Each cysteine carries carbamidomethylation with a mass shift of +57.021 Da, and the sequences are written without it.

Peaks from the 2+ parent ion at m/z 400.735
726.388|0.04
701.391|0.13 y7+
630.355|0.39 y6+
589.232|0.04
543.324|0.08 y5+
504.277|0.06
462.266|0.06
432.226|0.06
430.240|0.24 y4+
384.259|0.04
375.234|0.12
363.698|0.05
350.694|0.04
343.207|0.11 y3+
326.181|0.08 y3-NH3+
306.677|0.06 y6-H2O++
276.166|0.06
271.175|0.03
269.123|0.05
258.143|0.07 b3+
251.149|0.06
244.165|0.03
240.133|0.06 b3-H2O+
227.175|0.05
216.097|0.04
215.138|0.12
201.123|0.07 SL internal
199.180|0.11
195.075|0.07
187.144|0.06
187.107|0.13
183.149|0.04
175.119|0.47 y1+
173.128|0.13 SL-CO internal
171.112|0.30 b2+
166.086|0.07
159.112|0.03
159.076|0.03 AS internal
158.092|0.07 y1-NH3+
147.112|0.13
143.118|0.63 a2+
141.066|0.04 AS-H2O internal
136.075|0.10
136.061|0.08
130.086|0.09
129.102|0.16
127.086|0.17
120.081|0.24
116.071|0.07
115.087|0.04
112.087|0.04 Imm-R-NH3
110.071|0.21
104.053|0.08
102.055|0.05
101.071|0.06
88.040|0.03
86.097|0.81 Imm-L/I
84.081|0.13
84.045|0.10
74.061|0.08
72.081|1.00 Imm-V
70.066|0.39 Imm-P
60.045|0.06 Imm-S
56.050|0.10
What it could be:
* VASLSPAR - 0.99
Modified residues: none
Chemical formula: C34H61N11O11
Calculated monoisotopic mass: 799.4552 Da
Matched intensity: 61%
Bonds covered: 6 of 7
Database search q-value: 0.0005
From protein: Synaptopodin (Synpo, Q8CC35)
Position in protein: 761-768
Organism: Mus musculus
Precursor neutral mass: 799.455 Da
Order not shown by the fragments: P6-A7

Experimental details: The specimen is from Mus musculus. Sample conditions: genotype: wild type. Enzymatic digestion was performed using trypsin. Data were collected with HCD fragmentation on Q Exactive Plus.